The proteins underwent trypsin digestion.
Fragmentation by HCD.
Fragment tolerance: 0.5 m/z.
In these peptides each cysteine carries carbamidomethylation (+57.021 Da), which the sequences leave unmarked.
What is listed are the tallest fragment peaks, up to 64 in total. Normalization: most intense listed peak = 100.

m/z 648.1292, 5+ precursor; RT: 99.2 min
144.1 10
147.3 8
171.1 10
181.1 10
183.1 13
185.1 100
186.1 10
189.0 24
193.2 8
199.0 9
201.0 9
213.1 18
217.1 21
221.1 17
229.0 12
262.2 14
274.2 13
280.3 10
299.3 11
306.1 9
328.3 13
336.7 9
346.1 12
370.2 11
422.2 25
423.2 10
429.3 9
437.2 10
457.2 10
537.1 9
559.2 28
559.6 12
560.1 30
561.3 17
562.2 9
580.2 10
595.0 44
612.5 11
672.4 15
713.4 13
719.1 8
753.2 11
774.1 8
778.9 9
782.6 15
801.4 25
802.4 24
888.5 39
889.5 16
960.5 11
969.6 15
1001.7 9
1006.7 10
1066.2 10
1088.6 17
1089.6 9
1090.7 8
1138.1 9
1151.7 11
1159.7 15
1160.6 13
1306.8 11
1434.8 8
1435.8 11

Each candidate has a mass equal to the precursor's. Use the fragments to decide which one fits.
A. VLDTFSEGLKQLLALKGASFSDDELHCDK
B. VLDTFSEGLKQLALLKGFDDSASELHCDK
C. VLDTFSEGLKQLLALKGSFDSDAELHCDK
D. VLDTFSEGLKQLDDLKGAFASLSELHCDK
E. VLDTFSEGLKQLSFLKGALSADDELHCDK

Answer: D

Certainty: confident, 99%
Peak annotations:
147.3,y1
185.1,a2
213.1,b2
262.2,y2
280.3,y4(2+)
328.3,b3
422.2,y3
423.2,y3 isotope
429.3,b4
559.2,y4
559.6,y15(3+)
672.4,y5
801.4,y6
888.5,y7
889.5,y7 isotope
1066.2,b20-H2O(2+)
1088.6,y9
1089.6,y9 isotope
1138.1,y20(2+)
1159.7,y10
1160.6,y10 isotope
1306.8,y11
1434.8,y13